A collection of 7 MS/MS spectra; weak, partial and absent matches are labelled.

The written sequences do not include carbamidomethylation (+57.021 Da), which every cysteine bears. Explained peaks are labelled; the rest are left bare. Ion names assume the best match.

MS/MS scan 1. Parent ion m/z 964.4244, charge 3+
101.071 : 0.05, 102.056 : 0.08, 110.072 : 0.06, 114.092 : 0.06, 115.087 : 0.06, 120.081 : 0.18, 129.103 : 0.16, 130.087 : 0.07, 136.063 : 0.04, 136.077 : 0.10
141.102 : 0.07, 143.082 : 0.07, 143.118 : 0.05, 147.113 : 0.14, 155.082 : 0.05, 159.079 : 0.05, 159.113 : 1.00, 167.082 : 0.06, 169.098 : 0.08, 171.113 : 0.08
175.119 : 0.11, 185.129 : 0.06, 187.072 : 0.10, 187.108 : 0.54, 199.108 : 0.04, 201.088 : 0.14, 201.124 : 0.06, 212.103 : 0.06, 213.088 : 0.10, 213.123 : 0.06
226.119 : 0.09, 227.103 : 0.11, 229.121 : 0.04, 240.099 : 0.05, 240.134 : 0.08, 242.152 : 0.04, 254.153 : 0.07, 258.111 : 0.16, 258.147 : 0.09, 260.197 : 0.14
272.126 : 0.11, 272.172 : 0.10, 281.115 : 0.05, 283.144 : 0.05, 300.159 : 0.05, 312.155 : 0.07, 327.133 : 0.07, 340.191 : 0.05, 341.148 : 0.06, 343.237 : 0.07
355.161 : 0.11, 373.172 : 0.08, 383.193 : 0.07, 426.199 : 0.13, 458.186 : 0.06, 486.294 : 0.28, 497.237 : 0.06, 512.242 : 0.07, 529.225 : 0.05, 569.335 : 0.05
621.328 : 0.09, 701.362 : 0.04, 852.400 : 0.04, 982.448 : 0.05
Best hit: unknown

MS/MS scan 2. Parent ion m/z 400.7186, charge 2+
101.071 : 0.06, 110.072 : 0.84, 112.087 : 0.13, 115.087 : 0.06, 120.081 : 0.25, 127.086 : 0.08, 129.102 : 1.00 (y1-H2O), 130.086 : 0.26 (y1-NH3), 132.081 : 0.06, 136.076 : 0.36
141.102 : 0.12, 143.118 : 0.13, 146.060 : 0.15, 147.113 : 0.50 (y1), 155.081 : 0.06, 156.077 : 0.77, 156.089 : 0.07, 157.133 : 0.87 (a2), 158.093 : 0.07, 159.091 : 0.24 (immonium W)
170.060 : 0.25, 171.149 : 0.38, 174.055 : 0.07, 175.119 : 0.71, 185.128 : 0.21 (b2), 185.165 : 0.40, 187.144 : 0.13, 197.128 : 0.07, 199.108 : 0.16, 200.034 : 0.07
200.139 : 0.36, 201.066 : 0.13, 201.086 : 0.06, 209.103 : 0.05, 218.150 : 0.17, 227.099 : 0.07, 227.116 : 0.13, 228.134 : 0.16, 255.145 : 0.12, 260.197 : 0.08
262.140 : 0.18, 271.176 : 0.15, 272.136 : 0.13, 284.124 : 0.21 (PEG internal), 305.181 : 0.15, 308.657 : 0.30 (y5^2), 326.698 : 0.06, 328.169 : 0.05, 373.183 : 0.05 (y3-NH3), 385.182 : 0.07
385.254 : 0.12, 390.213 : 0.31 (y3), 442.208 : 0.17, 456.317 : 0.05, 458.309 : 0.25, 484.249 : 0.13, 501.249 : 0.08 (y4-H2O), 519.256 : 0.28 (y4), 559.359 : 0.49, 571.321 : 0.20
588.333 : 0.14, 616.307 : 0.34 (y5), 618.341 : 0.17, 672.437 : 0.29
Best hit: LAPEGWK
Match probability: 45%
Other possibilities: none in contention

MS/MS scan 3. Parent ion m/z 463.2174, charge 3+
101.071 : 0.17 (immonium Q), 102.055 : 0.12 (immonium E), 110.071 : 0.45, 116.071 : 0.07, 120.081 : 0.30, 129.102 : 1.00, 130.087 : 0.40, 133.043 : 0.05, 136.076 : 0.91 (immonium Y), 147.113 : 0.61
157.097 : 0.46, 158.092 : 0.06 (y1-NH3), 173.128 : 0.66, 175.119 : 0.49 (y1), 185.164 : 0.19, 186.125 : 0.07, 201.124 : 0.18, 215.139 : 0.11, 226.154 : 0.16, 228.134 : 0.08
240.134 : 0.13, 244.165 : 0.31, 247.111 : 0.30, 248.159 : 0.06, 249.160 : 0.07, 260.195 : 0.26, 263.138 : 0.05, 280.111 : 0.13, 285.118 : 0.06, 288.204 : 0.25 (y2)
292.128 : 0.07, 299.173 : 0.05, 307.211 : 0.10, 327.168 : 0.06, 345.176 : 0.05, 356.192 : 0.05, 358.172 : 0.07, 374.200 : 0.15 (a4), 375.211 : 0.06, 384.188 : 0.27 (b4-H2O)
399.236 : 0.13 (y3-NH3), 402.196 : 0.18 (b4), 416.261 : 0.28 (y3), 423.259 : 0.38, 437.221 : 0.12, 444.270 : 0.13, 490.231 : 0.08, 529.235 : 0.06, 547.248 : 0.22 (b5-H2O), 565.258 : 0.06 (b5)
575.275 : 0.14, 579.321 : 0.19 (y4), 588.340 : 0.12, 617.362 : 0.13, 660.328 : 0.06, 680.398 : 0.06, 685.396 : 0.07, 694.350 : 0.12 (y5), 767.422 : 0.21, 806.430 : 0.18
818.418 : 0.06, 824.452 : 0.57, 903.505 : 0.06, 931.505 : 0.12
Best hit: SGKEYEDYQLR
Match probability: 90%
Other possibilities: none in contention

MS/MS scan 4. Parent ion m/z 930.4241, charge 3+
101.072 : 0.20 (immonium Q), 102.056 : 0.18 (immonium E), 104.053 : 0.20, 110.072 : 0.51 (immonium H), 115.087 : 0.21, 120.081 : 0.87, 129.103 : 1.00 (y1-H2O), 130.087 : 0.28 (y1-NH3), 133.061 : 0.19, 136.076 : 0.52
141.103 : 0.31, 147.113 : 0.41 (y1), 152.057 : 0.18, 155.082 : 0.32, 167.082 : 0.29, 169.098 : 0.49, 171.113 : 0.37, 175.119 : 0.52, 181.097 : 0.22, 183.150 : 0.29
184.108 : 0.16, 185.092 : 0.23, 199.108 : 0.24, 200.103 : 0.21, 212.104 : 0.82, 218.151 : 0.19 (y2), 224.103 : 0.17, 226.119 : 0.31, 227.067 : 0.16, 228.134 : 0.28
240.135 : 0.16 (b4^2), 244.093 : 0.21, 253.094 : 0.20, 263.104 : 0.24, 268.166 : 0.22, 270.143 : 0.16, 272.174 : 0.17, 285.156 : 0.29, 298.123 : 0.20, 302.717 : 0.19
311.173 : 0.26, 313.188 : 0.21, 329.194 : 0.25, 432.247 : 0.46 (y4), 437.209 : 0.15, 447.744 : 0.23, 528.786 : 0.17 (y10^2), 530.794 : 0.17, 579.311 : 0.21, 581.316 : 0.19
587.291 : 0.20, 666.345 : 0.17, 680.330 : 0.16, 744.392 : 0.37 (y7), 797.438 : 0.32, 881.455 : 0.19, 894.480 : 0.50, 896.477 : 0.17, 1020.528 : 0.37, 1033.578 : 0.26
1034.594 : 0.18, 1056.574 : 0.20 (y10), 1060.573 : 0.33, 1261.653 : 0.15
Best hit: ILHDT(+79.97)ADQELTDDGEPSKPNTDVAK
Match probability: 50%
Other possibilities: ILHDTADQELT(+79.97)DDGEPSKPNTDVAK (confidence 30%)
The site of the modification is ambiguous.

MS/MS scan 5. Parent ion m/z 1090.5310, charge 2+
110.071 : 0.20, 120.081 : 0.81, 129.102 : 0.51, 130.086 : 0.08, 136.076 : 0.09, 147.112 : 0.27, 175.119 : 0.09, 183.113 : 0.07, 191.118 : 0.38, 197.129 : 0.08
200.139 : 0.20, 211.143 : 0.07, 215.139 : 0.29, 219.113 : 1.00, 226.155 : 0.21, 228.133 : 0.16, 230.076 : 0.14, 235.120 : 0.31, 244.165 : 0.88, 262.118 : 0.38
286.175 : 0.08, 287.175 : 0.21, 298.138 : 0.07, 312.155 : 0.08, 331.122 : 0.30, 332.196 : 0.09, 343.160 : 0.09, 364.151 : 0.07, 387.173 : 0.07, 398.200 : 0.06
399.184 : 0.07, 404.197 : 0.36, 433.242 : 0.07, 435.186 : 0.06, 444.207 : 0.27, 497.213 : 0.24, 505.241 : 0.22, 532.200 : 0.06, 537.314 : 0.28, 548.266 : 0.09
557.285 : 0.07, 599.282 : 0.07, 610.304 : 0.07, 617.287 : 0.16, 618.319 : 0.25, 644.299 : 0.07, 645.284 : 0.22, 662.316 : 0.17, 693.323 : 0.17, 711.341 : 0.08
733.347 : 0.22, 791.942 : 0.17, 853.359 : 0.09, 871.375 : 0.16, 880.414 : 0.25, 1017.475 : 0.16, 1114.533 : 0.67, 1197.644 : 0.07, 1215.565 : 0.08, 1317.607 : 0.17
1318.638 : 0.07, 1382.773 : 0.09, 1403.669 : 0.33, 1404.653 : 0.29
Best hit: unassigned

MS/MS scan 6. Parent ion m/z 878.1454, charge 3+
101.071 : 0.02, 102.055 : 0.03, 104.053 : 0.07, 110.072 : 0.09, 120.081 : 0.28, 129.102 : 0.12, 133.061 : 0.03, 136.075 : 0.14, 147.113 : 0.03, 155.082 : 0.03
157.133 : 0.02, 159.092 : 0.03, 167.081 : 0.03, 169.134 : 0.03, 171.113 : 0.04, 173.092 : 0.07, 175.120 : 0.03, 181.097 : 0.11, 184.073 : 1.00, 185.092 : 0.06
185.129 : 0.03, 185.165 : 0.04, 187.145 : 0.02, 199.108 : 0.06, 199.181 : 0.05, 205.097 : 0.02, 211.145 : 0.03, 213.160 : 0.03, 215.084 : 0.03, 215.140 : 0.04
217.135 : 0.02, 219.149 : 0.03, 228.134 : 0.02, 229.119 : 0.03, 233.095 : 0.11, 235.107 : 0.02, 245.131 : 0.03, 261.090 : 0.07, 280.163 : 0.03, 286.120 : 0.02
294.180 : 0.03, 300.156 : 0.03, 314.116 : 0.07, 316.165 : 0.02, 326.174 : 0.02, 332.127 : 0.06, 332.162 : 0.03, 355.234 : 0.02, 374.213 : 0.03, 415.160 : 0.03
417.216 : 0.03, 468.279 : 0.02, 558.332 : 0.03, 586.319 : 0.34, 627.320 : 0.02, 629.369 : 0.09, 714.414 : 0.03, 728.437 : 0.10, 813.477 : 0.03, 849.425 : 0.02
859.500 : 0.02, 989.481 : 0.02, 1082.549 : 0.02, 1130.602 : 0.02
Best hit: none found

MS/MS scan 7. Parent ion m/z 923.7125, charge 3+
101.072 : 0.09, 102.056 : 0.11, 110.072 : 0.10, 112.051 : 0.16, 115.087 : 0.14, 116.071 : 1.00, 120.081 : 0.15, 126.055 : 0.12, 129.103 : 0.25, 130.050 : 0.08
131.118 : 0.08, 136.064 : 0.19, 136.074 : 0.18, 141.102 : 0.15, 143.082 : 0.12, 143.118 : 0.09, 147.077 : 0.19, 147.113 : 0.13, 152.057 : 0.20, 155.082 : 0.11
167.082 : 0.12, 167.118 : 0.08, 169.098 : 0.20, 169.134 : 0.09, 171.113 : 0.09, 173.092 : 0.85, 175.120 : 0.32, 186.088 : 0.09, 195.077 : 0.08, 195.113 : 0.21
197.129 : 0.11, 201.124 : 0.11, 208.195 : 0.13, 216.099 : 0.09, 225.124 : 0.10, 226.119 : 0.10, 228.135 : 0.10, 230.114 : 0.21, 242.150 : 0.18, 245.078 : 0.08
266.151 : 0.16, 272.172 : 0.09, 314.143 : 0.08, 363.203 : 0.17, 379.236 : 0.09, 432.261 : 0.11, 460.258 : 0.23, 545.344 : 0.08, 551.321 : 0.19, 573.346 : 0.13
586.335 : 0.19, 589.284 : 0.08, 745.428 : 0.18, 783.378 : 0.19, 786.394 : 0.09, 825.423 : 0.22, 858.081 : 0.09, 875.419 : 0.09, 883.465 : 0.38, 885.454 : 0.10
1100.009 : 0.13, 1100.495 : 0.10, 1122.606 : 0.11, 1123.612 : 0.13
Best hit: not identified

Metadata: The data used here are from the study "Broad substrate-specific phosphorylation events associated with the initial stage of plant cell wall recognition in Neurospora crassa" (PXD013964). Biological source: Neurospora crassa. The study asks how Neurospora crassa changes protein phosphorylation in the first minutes after sensing plant cell wall-related sugars. Sucrose-grown wild-type mycelium was starved briefly, then shifted for 2 min to D-galacturonic acid plus L-rhamnose, D-glucose, D-xylose, cellobiose or glucomannodextrins, or kept for 1 h without carbon, with 4 biological replicates. Global proteome and IMAC-enriched phosphoproteome were measured label-free. The protein sample was treated with trypsin for digestion. The instrument was Q Exactive.